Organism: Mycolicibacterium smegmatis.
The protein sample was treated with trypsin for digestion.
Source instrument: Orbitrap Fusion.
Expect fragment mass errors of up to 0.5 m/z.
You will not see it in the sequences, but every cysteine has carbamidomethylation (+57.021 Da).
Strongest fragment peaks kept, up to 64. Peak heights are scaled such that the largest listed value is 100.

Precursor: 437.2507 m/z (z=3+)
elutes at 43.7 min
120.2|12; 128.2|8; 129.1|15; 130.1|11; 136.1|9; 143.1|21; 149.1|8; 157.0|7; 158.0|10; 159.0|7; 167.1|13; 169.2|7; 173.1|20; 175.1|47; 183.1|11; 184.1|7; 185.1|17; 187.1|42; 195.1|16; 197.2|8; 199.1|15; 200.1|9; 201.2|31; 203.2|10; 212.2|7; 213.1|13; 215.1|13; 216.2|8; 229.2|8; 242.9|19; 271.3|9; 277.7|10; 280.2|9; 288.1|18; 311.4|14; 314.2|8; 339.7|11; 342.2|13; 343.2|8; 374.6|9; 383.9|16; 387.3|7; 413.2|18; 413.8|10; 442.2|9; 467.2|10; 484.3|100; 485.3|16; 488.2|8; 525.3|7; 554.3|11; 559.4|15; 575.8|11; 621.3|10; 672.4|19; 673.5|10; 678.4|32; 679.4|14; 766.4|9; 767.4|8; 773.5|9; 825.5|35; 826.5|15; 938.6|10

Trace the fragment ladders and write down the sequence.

The uncharged mass of the precursor at m/z 437.2507 (3+) is 1308.730 Da.

y series, read from the C-terminus, beginning at water plus a proton (19.018):
y1 175.1: +156.1 = R
y2 288.1: +113.0 = L/I
y3 387.3: +99.2 = V
y4 484.3: +97.0 = P
y5 621.3: +137.0 = H
y6 678.4: +57.1 = G
y7 825.5: +147.1 = F
y8 938.6: +113.1 = L/I
Gap between the last y ion and the whole peptide (MH+): 371.1 = a gap, left open

The steps fix {371.1}LFGHPVLR, where a mass stands for residues that they leave open. Any L could be I.

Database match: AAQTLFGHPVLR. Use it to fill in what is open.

Gap 371.1 -> AAQT (371.180)
Whole peptide: calculated 1308.730 Da, measured 1308.730.

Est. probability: 99%
Marked peaks: y4+ 484.3; y1+ 175.1; y7+ 825.5; y6+ 678.4; b2+ 143.1; y4++ 242.9; y7++ 413.2; y2+ 288.1; b11-H2O++ 559.4; y5++ 311.4; y6+ isotope 679.4; imm. F 120.2; y6++ 339.7; b5-H2O+ or y4-NH3+ 467.2; y8+ 938.6; y5+ 621.3; b3+ or y2-NH3+ 271.3; y1-H2O+ 157.0; y3+ 387.3